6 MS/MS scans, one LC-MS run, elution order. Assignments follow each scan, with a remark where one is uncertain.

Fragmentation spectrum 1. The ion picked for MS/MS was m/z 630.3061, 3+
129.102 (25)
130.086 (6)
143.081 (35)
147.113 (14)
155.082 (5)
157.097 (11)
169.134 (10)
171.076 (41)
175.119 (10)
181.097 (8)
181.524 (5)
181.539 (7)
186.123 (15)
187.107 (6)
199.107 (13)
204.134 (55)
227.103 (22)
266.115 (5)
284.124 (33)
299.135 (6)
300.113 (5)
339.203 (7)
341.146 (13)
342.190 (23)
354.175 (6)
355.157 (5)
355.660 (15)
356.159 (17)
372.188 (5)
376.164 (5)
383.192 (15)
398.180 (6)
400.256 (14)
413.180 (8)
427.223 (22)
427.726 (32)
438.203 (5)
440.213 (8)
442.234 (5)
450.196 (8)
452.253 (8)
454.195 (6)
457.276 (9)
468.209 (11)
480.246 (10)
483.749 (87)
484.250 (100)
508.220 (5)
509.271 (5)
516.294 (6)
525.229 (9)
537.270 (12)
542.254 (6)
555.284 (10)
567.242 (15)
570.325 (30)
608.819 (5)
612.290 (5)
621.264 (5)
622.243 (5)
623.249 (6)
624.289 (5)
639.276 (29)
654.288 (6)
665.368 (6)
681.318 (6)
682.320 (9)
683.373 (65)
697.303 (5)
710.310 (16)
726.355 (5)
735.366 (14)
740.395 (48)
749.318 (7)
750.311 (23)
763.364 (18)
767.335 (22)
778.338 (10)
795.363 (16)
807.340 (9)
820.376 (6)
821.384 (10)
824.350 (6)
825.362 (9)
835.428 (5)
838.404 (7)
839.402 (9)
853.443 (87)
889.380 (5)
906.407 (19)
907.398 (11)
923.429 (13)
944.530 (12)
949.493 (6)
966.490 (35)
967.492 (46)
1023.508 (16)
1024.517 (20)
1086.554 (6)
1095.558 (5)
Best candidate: VGP[+15.9949]P[+15.9949]GPSGNAGP[+15.9949]P[+15.9949]GP[+15.9949]P[+15.9949]GPVGK - 75% or VGPP[+15.9949]GP[+15.9949]SGNAGP[+15.9949]P[+15.9949]GP[+15.9949]P[+15.9949]GPVGK - 10% or something else - 15%
Assigned peaks (top candidate): {"y10^2+ iso1": 484.250, "y10^2+": 483.749, "y9": 853.443, "y7": 683.373, "y2": 204.134, "y8": 740.395, "internal-GP[+15.9949]": 171.076, "internal-GP[+15.9949]-CO": 143.081, "y10": 966.490, "internal-GP[+15.9949]P[+15.9949]": 284.124, "y6": 570.325, "a2": 129.102, "y7^2+": 342.190, "y9^2+": 427.223, "internal-P[+15.9949]P[+15.9949]": 227.103, "y11 iso1": 1024.517, "internal-PSGN": 356.159, "b9": 795.363, "y11": 1023.508, "internal-P[+15.9949]P[+15.9949]GP[+15.9949]P[+15.9949]G": 567.242, "b4": 383.192, "y2-H2O": 186.123, "y4": 400.256, "y1": 147.113, "internal-P[+15.9949]P[+15.9949]-CO": 199.107, "internal-GP[+15.9949]P[+15.9949]G": 341.146, "b11": 923.429, "b6": 537.270, "b2": 157.097, "internal-P[+15.9949]P[+15.9949]GPS": 468.209, "b9-NH3": 778.338, "internal-P[+15.9949]P[+15.9949]GPV": 480.246, "y5": 457.276, "internal-P[+15.9949]P[+15.9949]GPSG": 525.229, "b5": 440.213, "internal-GPSG": 299.135, "b8": 681.318, "y2-NH3": 187.107, "y1-NH3": 130.086, "internal-P[+15.9949]GP[+15.9949]P[+15.9949]G": 454.195, "a6": 509.271, "internal-GP": 155.082}

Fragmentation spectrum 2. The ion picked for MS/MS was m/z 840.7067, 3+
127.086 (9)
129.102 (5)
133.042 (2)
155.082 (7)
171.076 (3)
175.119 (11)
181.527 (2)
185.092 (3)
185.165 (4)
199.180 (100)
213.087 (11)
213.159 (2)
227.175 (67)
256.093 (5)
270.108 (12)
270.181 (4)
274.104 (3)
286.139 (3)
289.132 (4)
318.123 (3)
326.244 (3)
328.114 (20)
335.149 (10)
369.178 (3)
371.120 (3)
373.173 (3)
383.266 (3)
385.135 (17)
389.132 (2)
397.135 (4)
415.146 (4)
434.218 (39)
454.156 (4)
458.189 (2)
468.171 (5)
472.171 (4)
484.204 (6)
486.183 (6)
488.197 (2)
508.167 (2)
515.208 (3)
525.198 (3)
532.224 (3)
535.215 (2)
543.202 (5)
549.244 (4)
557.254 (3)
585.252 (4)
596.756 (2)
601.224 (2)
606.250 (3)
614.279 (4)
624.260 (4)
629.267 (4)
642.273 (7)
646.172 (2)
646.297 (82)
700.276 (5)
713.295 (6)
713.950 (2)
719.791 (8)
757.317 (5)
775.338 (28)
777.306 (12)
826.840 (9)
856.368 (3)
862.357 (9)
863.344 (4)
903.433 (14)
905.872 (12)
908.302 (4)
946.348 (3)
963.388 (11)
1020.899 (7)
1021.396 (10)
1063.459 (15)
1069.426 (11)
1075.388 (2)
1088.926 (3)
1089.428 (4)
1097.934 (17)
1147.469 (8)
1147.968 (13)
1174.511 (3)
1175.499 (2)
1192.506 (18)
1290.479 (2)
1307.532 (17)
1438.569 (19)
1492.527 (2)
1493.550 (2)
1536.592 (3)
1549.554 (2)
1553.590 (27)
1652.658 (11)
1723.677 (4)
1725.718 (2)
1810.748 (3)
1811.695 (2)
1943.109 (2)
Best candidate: IIVGPDDSAVDMDEC[+57.0215]KEPDVC[+57.0215]R - 99%
Elemental formula: C102H166N28O40S3
Cleavage: one end was not made by the enzyme
Assigned peaks: {"a2": 199.180, "y5": 646.297, "b2": 227.175, "y3": 434.218, "y6": 775.338, "y12": 1553.590, "internal-PDD": 328.114, "y11": 1438.569, "y9": 1192.506, "y10": 1307.532, "internal-GPDD": 385.135, "y19^2+": 1097.934, "y8": 1063.459, "y7": 903.433, "y20^2+ iso1": 1147.968, "y15^2+": 905.872, "y12^2+": 777.306, "internal-GPD": 270.108, "y13": 1652.658, "y16^2+": 963.388, "y18^2+": 1069.426, "y1": 175.119, "internal-PD": 213.087, "y17^2+ iso1": 1021.396, "y2": 335.149, "y14^2+": 862.357, "y13^2+": 826.840, "internal-GP-CO": 127.086, "y20^2+": 1147.469, "y11^2+": 719.791, "y17^2+": 1020.899, "internal-GP": 155.082, "internal-PDDSA": 486.183, "internal-DSA-H2O": 256.093, "internal-IVG": 270.181, "internal-C[+57.0215]K": 289.132, "y4": 549.244, "y19-NH3^2+": 1089.428, "internal-PDDSAV": 585.252, "internal-IV-CO": 185.165, "y5-NH3": 629.267, "internal-PDDS": 415.146, "y4-NH3": 532.224, "internal-PD-CO": 185.092, "internal-DSAV": 373.173, "internal-DSA": 274.104, "b3": 326.244, "y15": 1810.748, "y2-NH3": 318.123, "b4": 383.266, "internal-VGPD": 369.178, "y19-H2O^2+": 1088.926, "internal-AVD": 286.139, "imm. C(cam)": 133.042, "y9^2+": 596.756, "internal-IV": 213.159, "internal-DDSA": 389.132}

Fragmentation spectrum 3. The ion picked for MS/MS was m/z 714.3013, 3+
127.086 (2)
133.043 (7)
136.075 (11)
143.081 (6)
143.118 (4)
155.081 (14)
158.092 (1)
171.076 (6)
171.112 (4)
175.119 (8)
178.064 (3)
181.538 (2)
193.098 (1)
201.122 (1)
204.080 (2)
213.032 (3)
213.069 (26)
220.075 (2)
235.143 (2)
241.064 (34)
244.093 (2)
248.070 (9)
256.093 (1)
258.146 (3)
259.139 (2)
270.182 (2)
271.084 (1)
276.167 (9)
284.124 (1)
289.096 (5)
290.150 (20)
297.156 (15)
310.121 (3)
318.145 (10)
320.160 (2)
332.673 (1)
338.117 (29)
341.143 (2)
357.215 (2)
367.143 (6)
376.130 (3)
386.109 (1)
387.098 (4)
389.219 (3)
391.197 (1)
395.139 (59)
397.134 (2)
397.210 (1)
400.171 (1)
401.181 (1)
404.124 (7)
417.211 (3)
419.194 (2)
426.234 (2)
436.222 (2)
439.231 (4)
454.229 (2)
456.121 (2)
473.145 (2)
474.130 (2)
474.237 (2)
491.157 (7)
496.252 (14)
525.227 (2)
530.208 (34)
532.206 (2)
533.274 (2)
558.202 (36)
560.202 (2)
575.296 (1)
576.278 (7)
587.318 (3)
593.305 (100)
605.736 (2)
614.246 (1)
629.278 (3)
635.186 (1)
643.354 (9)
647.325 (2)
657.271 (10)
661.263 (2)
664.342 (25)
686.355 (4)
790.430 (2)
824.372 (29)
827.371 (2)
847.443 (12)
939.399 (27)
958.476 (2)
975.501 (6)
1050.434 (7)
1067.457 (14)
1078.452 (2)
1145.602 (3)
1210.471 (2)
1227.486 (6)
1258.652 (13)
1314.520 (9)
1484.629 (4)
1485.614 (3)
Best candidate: C[+39.9949]PPGYVGLSC[+57.0215]QDC[+57.0215]APGYTR - 75% or something else - 25%
Assigned peaks: {"y5": 593.305, "b4": 395.139, "b5": 558.202, "b2": 241.064, "a5": 530.208, "y7": 824.372, "b3": 338.117, "y8": 939.399, "a2": 213.069, "y6": 664.342, "y5^2+": 297.156, "y9": 1067.457, "y4": 496.252, "internal-PG": 155.081, "imm. Y": 136.075, "internal-PGY": 318.145, "b6": 657.271, "internal-SC[+57.0215]": 248.070, "y2": 276.167, "y11": 1314.520, "y1": 175.119, "y5-NH3": 576.278, "y9-NH3": 1050.434, "imm. C(cam)": 133.043, "internal-SC[+57.0215]QD": 491.157, "internal-C[+57.0215]QD": 404.124, "a4": 367.143, "y10": 1227.486, "internal-C[+57.0215]Q": 289.096, "y3": 439.231, "internal-GL": 171.112, "y13": 1484.629, "internal-GL-CO": 143.118, "a6": 629.278, "internal-SC[+57.0215]Q": 376.130, "a3": 310.121, "internal-GLS": 258.146, "internal-PGYVGL": 587.318, "internal-PGYV": 417.211, "b8": 827.371, "internal-PG-CO": 127.086, "internal-QD": 244.093, "y2-NH3": 259.139, "internal-GYV": 320.160, "internal-VGLS": 357.215, "y10-NH3": 1210.471, "internal-SC[+57.0215]-CO": 220.075, "internal-PGYT": 419.194, "internal-PGYVG": 474.237, "y10-NH3^2+": 605.736, "y9-H2O^2+": 525.227, "internal-VGL": 270.182, "y1-NH3": 158.092, "y5-H2O": 575.296, "internal-LS": 201.122, "y6^2+": 332.673, "y10^2+": 614.246}

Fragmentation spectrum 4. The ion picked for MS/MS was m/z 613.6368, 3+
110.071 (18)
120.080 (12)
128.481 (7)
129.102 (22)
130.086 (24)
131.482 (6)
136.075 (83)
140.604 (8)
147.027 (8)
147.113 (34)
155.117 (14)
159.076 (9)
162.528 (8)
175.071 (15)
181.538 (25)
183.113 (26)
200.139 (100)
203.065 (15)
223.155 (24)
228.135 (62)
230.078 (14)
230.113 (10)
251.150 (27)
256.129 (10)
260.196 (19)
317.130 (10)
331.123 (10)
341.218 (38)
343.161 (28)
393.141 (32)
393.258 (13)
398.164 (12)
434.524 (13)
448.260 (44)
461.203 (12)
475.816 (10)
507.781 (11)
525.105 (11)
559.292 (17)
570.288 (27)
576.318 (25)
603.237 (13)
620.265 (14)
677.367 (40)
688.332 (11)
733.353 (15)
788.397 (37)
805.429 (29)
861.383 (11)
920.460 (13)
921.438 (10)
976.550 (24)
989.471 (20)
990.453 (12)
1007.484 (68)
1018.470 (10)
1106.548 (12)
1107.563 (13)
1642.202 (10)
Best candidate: NLINDYVSN[+0.9840]QTQGMIK - 95%
Elemental formula: C78H127N21O28S
Assigned peaks: {"a2": 200.139, "imm. Y": 136.075, "y9": 1007.484, "b2": 228.135, "y4": 448.260, "y6": 677.367, "b3": 341.218, "y7-NH3": 788.397, "y1": 147.113, "internal-NDY": 393.141, "y7": 805.429, "internal-IND": 343.161, "b5": 570.288, "y5": 576.318, "y1-NH3": 130.086, "y1-H2O": 129.102, "y9-H2O": 989.471, "y2": 260.196, "y5-NH3": 559.292, "internal-SN[+0.9840]-CO": 175.071, "b6": 733.353, "internal-SN[+0.9840]": 203.065, "internal-ND": 230.078, "y8": 920.460, "y10": 1106.548, "y9-NH3": 990.453, "internal-QGM": 317.130, "internal-QT": 230.113, "internal-SN[+0.9840]Q": 331.123}

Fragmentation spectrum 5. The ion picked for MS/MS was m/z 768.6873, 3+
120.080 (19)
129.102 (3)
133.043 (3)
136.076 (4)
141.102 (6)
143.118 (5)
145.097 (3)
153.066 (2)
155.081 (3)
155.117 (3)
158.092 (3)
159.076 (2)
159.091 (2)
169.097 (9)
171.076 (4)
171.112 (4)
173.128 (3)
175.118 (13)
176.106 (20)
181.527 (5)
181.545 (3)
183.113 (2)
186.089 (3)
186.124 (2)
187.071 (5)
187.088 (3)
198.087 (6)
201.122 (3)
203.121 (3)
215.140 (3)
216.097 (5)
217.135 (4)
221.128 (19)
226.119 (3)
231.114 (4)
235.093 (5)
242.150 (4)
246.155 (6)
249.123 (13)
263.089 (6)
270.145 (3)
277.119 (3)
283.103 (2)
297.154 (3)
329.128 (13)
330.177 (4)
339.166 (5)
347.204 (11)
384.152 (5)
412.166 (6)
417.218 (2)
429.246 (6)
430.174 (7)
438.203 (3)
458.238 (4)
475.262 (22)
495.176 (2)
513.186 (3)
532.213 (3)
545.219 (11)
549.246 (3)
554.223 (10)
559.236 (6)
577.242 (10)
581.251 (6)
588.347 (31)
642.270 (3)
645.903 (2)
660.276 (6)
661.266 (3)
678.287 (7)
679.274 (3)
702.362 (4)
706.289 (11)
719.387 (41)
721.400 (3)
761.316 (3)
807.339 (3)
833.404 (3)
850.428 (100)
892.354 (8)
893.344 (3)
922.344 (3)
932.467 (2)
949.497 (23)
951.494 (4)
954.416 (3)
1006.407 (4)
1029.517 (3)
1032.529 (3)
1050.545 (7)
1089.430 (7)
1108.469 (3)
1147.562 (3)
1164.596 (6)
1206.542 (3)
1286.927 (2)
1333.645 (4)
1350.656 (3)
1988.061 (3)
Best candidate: FTPAC[+57.0215]TFEGENTVMMLQTAR - 99%
Elemental formula: C98H154N26O32S3
Cleavage: one end was not made by the enzyme
Assigned peaks: {"y7": 850.428, "y6": 719.387, "y5": 588.347, "y8": 949.497, "y4": 475.262, "a2": 221.128, "imm. F": 120.080, "y1": 175.118, "b2": 249.123, "internal-PAC[+57.0215]": 329.128, "internal-PAC[+57.0215]TFE": 706.289, "y3": 347.204, "b5": 577.242, "internal-PA": 169.097, "y9": 1050.545, "internal-TPAC[+57.0215]": 430.174, "b6": 678.287, "internal-MM": 263.089, "b6-H2O": 660.276, "y2": 246.155, "internal-NT-H2O": 198.087, "internal-PA-CO": 141.102, "b5-H2O": 559.236, "y10": 1164.596, "internal-NT": 216.097, "internal-EG": 187.071, "internal-MM-CO": 235.093, "y6-NH3": 702.362, "internal-LQ": 242.150, "y4-NH3": 458.238, "b2-H2O": 231.114, "y12-NH3": 1333.645, "y3-NH3": 330.177, "b7-H2O": 807.339, "y12": 1350.656, "a5": 549.246, "internal-TPA": 270.145, "internal-TV": 201.122, "b8": 954.416, "imm. C(cam)": 133.043, "internal-TV-CO": 173.128, "y7-NH3": 833.404, "y1-NH3": 158.092, "y10-NH3": 1147.562, "internal-FE": 277.119, "y9-H2O": 1032.529, "internal-TV-H2O": 183.113, "y8-NH3": 932.467, "b4": 417.218, "internal-EG-CO": 159.076}

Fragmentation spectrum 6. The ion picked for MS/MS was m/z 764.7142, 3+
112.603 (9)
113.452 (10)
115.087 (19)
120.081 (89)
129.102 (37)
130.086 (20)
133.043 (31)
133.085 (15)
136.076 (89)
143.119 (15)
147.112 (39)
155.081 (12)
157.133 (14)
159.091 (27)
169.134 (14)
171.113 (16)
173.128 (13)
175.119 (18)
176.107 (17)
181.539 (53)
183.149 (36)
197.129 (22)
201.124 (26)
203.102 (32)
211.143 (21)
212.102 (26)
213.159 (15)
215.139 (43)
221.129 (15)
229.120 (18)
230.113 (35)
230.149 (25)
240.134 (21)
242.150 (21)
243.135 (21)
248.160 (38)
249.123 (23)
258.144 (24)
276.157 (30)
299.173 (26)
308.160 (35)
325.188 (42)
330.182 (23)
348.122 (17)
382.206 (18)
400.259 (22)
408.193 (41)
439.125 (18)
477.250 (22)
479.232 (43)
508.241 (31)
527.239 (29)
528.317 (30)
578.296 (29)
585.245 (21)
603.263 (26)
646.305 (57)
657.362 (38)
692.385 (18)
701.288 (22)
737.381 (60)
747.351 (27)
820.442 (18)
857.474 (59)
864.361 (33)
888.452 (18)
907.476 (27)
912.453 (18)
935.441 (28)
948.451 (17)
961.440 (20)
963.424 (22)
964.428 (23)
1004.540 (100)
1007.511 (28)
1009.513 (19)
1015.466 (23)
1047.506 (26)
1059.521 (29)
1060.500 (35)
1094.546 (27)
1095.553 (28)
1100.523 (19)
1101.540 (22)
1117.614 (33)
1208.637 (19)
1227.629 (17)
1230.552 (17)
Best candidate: NPLSDPLYDC[+57.0215]IFTVEGAGLT[-18.0106]K - 65% or something else - 35%
Assigned peaks: {"y10": 1004.540, "imm. Y": 136.076, "imm. F": 120.081, "b7": 737.381, "y9": 857.474, "b3": 325.188, "y1": 147.112, "y7": 657.362, "y1-H2O": 129.102, "b3-NH3": 308.160, "y11": 1117.614, "imm. C(cam)": 133.043, "y6": 528.317, "b5": 527.239, "internal-GAGL": 299.173, "b2": 212.102, "y2": 230.149, "b9": 1015.466, "y4": 400.259, "internal-AGL": 242.150, "y1-NH3": 130.086, "internal-YDC[+57.0215]": 439.125}

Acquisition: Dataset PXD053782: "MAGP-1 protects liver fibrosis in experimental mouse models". Taxonomy: Mus musculus. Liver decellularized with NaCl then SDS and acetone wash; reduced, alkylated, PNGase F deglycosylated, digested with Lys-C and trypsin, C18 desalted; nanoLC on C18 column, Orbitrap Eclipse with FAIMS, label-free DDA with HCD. Enzyme used for proteolysis: trypsin. The peptide ions were fragmented by HCD.